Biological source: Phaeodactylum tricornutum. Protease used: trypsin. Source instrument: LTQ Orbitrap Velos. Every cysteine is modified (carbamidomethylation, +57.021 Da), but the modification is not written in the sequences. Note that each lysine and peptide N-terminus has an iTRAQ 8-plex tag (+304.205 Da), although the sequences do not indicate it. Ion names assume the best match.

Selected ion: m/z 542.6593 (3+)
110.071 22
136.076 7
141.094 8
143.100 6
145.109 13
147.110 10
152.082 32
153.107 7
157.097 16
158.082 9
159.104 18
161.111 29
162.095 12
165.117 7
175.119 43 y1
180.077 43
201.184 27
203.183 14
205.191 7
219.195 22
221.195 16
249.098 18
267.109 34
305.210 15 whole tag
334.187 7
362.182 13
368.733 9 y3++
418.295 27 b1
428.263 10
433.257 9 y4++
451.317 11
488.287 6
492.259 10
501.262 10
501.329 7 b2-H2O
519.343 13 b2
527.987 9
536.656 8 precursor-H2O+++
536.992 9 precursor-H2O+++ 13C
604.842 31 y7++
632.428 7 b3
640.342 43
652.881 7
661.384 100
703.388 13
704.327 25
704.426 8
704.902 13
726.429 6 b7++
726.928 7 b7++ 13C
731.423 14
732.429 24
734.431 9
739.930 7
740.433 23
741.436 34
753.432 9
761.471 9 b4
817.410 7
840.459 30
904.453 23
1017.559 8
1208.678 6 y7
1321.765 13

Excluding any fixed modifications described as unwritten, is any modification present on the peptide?
No, nothing to report.

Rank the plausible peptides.
LTIEEKER (prob. 0.99)

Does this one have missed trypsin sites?
Cleavage did not occur after K6; the total is 1.